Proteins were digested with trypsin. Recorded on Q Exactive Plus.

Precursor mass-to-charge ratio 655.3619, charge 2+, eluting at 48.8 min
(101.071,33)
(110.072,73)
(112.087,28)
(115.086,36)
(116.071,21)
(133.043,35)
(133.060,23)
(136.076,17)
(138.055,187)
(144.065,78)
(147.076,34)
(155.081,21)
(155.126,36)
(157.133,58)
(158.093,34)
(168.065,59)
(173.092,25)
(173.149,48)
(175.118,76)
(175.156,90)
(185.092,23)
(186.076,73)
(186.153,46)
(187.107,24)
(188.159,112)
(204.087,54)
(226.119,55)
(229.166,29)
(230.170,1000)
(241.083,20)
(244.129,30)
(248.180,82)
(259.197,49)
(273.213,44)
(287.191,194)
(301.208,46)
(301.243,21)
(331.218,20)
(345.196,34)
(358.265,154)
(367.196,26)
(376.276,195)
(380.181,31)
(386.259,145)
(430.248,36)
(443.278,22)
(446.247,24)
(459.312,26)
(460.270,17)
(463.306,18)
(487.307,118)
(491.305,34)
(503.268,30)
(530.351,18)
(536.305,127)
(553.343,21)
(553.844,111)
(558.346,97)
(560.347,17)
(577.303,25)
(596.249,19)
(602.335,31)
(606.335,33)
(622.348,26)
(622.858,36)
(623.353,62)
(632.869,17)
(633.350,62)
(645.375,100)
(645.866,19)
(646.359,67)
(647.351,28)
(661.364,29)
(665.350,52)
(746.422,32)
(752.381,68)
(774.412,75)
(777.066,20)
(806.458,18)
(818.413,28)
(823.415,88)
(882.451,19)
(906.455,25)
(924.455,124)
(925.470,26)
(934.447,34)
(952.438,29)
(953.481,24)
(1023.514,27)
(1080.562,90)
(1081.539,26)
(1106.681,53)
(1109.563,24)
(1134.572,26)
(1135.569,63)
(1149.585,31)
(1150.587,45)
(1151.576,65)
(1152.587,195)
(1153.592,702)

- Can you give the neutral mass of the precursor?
  The calculation (m/z − 1.00728) × 2 returns 1308.709 Da.

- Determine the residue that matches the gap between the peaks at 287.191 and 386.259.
  Delta = 99.068; match: valine (V) (residue mass 99.068).

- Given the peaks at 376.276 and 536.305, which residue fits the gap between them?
  The step is 160.029; cysteine (C) with carbamidomethylation has residue mass 160.031 and matches it.

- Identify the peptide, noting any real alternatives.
  [TMT6plex]-GVTASEC[Carbamidomethyl]K[TMT6plex]
Assignment confidence: firm

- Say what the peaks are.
  133.043 is imm(C(cam)) | 230.170 is tag ion | 259.197 is a1 | 287.191 is b1 | 358.265 is a2 | 376.276 is y1 | 386.259 is b2 | 459.312 is a3 | 487.307 is b3 | 503.268 is y7-H2O++ | 530.351 is a4 | 536.305 is y2 | 558.346 is b4 | 645.375 is b5 | 646.359 is precursor-H2O++ | 665.350 is y3 | 746.422 is a6 | 752.381 is y4 | 774.412 is b6 | 823.415 is y5 | 906.455 is y6-H2O | 924.455 is y6 | 934.447 is b7

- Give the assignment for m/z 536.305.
  You are looking at y2 at m/z 536.305, which corresponds to the last 2 residues (CK), charge 1+.

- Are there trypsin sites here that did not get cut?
  There are none.